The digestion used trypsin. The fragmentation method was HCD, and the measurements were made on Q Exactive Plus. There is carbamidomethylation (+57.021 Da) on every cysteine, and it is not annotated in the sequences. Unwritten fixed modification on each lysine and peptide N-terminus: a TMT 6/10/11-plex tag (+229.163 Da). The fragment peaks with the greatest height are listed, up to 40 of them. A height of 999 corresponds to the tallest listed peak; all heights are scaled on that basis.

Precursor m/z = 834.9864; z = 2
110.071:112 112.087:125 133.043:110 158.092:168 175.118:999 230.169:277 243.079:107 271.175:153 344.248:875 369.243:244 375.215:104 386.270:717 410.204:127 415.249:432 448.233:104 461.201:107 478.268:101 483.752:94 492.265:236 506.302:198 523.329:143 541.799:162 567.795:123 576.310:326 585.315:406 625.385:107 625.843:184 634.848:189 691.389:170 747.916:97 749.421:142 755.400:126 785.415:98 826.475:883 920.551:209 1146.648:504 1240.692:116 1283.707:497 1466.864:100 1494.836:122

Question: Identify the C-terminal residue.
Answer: It is arginine (R).

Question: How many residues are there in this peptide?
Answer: 12 amino acid residues.

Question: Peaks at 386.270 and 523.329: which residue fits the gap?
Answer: Taking the difference yields 137.059, in agreement with histidine (H), residue mass 137.059.

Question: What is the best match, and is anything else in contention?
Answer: RHPEYAVSVLLR - 99%

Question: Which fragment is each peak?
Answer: y1 at 175.118, y8 at 920.551, y10 at 1146.648, y11 at 1283.707, b1 at 386.270, b2 at 523.329, b4 at 749.421, b6++ at 492.265, b7++ at 541.799, b8++ at 585.315, b9++ at 634.848, b10++ at 691.389, y1-NH3 at 158.092, y2-NH3 at 271.175, b2-NH3 at 506.302, b6-NH3++ at 483.752, b8-H2O++ at 576.310, b9-H2O++ at 625.843, parent-NH3++ at 826.475, int(PEYA) at 461.201, H immonium at 110.071, R-NH3 immonium at 112.087, cleaved tag at 230.169

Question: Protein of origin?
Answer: Albumin (ALB, P02769, Bos taurus), residues 360 to 371.